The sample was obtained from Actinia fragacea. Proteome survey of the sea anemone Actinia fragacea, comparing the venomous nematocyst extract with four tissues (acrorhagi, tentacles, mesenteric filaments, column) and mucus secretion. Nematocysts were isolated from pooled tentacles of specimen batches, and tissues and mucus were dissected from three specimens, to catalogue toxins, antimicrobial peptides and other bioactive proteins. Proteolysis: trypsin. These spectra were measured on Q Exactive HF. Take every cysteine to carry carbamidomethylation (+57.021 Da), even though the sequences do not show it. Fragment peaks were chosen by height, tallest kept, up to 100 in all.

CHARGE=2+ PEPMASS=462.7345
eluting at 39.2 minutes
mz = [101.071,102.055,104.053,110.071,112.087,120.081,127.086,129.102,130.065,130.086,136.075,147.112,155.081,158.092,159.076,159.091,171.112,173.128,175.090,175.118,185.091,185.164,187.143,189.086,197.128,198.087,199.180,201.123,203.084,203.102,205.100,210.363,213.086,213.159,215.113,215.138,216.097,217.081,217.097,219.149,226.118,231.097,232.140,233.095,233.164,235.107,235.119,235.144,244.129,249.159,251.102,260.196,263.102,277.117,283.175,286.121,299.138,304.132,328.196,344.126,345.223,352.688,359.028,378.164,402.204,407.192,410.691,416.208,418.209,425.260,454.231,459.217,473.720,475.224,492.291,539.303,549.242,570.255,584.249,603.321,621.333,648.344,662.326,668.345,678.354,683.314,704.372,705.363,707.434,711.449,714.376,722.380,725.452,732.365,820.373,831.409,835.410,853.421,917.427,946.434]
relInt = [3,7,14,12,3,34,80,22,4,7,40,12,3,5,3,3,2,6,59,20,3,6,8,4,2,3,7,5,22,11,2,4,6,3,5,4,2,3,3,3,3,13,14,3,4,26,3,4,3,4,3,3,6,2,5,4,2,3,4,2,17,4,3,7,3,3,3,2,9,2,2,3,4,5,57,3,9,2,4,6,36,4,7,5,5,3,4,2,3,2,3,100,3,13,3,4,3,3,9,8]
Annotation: E immonium at 102.06 | M immonium at 104.05 | R-17 immonium at 112.09 | F immonium at 120.08 | y1-17 at 158.09 | internal-LG at 171.11 | a2 at 175.09 | y1 at 175.12 | b2 at 203.08 | internal-TE-28 at 203.10 | internal-MT-28 at 205.10 | internal-TE-18 at 213.09 | y2-17 at 215.11 | internal-TE at 231.10 | y2 at 232.14 | internal-MT at 233.10 | internal-EF at 277.12 | b3-18 at 286.12 | b3 at 304.13 | y3-17 at 328.20 | y3 at 345.22 | y6-18^2+ at 352.69 | internal-TEF at 378.16 | y7-18^2+ at 418.21 | y4 at 492.29 | y5-18 at 603.32 | y5 at 621.33 | y6-18 at 704.37 | y6 at 722.38 | y7-18 at 835.41 | y7 at 853.42
Candidate: AMTEFLGR
Certainty: secure
Chemical formula: C40H65N11O12S
Calculated mass: 923.4535 Da
Precursor mass error: +1.0 ppm
Share of listed intensity explained: 52%
Bond coverage: 7 of 7
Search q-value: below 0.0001
Protein: Uncharacterized protein LOC116302554 (LOC116302554, A0A6P8IME2)
Residues: 304-311
Order not shown by the fragments: none